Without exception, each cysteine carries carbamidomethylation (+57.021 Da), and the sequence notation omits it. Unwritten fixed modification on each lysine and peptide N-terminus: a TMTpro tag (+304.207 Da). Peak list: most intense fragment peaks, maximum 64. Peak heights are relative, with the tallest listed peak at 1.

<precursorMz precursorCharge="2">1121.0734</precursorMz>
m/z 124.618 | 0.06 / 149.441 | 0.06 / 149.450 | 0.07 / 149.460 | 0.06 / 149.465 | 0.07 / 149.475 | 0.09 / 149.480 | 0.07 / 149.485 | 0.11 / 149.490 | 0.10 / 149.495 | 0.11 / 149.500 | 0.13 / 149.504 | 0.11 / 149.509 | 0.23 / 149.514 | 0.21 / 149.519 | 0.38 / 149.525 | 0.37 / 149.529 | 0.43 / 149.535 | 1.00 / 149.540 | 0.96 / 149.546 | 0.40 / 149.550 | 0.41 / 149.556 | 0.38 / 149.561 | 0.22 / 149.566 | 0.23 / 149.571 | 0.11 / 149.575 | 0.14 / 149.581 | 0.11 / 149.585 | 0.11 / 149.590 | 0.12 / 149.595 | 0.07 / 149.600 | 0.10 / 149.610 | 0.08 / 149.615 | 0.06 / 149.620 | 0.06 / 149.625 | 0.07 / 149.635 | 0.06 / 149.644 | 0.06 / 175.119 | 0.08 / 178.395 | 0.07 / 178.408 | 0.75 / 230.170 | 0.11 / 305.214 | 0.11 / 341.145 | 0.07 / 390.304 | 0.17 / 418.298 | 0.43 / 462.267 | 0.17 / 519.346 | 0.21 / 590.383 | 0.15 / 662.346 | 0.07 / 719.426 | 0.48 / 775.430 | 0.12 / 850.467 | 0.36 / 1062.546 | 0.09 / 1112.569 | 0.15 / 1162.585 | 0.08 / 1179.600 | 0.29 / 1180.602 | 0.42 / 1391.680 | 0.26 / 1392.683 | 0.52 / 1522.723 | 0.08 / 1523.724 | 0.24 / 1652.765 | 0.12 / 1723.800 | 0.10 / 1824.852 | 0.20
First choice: LTAEMPDQFEIAETVSR
Confidence: confident
Explained intensity: 28%; Backbone bonds with an ion: 10 of 16; Source protein: Tight junction protein ZO-3 (TJP3, O95049); Position in protein: 635-651
Peak annotations:
175.12 → y1+
305.21 → cleaved tag
341.15 → int. PDQ
390.30 → a1+
418.30 → b1+
462.27 → y4+
519.35 → b2+
590.38 → b3+
662.35 → y6+
719.43 → b4+
775.43 → y7+
850.47 → b5+
1062.55 → b7+
1112.57 → precursor-NH3++
1179.60 → y10+
1180.60 → y10+ isotope
1391.68 → y12+
1522.72 → y13+

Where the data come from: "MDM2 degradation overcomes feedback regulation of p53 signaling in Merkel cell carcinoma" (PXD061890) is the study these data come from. The sample material stems from Homo sapiens. The protein sample was treated with trypsin for digestion. Acquisition details: instrument Orbitrap Fusion Lumos, fragmentation HCD.